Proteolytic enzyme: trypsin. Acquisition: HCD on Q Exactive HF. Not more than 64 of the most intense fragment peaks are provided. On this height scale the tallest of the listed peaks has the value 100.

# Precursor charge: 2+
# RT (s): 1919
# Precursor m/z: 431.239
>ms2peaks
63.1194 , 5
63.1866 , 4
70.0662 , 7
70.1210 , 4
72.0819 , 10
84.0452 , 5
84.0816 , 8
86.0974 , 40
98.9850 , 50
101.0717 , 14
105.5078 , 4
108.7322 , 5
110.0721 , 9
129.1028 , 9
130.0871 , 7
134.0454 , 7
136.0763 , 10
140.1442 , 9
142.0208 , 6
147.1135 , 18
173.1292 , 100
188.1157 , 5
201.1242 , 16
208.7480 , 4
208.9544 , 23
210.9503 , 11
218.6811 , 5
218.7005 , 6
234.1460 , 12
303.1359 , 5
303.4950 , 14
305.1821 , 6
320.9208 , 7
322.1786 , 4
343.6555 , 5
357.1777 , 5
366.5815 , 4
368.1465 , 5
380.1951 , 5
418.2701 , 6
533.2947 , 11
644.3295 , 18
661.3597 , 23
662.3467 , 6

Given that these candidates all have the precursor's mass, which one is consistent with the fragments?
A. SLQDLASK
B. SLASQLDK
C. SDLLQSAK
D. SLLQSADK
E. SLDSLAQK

Pick A, SLQDLASK.

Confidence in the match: secure
Fragment ions: 147.1135 is y_1 +K, 234.1460 is y_2 +S, 305.1821 is y_3 +A, 418.2701 is y_4 +L, 533.2947 is y_5 +D, 661.3597 is y_6 +Q, 201.1242 is b_2 +SL, 129.1028 is y_1-H2O, 130.0871 is y_1-NH3, 644.3295 is y_6-NH3, 322.1786 is y_6-H2O^2+, 173.1292 is a_2, 357.1777 is LQD internal, 84.0452 is imm. Q-NH3, 84.0816 is imm. K-NH3, 86.0974 is imm. L/I, 101.0717 is imm. Q